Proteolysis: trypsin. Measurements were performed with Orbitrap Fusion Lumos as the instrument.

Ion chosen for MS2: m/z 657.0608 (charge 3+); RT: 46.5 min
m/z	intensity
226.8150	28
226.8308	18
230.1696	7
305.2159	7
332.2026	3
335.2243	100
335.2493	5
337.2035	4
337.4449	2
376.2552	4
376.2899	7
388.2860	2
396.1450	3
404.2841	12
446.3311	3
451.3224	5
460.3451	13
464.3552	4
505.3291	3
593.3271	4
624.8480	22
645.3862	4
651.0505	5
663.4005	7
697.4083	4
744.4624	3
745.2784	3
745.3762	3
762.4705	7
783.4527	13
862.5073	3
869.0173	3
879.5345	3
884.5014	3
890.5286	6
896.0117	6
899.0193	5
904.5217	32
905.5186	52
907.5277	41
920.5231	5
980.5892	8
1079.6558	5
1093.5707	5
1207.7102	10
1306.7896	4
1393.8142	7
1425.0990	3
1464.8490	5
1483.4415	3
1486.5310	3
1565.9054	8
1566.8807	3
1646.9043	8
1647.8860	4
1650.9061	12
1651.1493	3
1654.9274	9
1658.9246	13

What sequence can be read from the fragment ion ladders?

Precursor m/z 657.0608 at 3+ works out to 1968.161 Da neutral mass.

y series from the C-terminal end, starting value H2O + H+ (19.018):
y ion 879.5345: +860.5167 = an open gap
y ion 980.5892: +101.0547 = T
y ion 1079.6558: +99.0666 = V
y ion 1207.7102: +128.0544 = Q
y ion 1306.7896: +99.0794 = V
y ion 1393.8142: +87.0246 = S
y ion 1464.8490: +71.0348 = A
y ion 1565.9054: +101.0564 = T
Difference between MH+ and the last y ion: 403.26 = V with the terminal +304.21

b ions in order from the N-terminus, measured from a proton (1.007):
b1 404.2841: +403.2768 = V with the terminal +304.21
b2 505.3291: +101.0450 = T
b4 663.4005: +158.0714 = a gap (could be A + S, or G + T, in either order)
b5 762.4705: +99.0700 = V
b6 890.5286: +128.0581 = Q

These steps get as far as (tmtpro)-VTASVQVT[860.5167], leaving the gaps open.

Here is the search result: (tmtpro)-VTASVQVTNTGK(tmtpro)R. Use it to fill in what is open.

NTGK(tmtpro)R weighs 860.515, for the gap of 860.5167.
Calculated mass 1968.161 Da; observed 1968.161 Da.

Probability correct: 99%
Interpreted peaks: 305.2159 -> tag ion, 376.2899 -> a1, 404.2841 -> b1, 505.3291 -> b2, 645.3862 -> b4-H2O, 663.4005 -> b4, 697.4083 -> y10++, 744.4624 -> b5-H2O, 762.4705 -> b5, 783.4527 -> y12++, 862.5073 -> y5-NH3, 879.5345 -> y5, 890.5286 -> b6, 980.5892 -> y6, 1079.6558 -> y7, 1207.7102 -> y8, 1306.7896 -> y9, 1393.8142 -> y10, 1464.8490 -> y11, 1565.9054 -> y12